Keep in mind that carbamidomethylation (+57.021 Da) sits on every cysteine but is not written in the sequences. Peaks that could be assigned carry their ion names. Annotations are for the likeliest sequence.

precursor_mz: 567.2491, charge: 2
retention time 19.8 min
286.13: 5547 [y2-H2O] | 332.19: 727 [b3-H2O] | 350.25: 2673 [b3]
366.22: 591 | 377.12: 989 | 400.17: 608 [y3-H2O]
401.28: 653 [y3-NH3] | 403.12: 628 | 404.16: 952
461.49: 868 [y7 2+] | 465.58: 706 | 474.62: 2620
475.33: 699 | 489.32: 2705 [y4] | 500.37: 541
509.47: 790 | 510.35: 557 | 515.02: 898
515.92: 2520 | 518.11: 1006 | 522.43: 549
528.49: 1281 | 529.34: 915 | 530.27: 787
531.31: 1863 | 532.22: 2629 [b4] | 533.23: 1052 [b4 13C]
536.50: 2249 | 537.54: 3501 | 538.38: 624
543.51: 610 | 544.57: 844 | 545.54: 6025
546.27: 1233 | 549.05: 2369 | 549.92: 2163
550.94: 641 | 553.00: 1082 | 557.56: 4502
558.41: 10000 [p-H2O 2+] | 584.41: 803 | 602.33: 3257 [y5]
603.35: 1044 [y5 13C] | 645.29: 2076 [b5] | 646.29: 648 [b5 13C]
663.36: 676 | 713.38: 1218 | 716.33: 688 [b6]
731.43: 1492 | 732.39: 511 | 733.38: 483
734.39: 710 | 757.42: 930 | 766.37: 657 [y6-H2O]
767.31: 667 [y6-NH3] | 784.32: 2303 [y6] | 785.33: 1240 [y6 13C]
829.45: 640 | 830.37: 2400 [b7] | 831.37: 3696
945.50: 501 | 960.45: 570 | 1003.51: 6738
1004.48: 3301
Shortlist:
- VIHELANER plus an iron(III) ion in place of three protons (+52.911 Da), site not determined (highly likely)
Protein match: DNA topoisomerase 2-beta (TOP2B, Q02880); Organism: Homo sapiens

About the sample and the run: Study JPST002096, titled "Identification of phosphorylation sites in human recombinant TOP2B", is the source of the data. Organism: Homo sapiens. Recorded for this sample: strain: HEK293 (protein source); material: recombinant deubiquitinated TOP2B protein, gel band; treatment: ERK2 kinase; method: nano C18 LC-MS/MS, LTQ-Orbitrap Velos Pro, CID top-10. Proteins were proteolysed with trypsin. Fragmented by CID. Fragment tolerance: 0.5 m/z.